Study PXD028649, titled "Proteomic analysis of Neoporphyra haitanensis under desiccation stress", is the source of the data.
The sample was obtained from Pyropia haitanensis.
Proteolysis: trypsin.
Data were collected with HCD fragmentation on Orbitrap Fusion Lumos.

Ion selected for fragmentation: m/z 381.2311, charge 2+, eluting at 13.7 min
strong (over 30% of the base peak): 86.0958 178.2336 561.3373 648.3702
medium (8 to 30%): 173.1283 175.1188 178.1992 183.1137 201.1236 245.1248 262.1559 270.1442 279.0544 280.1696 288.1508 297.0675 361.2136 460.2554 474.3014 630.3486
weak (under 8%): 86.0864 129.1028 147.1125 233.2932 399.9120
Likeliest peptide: ISSLVSR - 0.99
Modifications: none | Formula: C32H60N10O11 | Calculated mass: 760.4443 Da | Explained intensity: 78% | Bond coverage: 6 of 6 | From protein: Uncharacterized protein (I4F81_003392, A0ACC3BS32) | Order not fixed by the main ion series: none
Fragment annotation:
y6: 648.3702
L/I immonium: 86.0958
y5: 561.3373
a2: 173.1283
y1: 175.1188
y3: 361.2136
b2: 201.1236
y2-NH3: 245.1248
b3-H2O: 270.1442
y4: 474.3014
y6-H2O: 630.3486
b2-H2O: 183.1137
y2: 262.1559
b3: 288.1508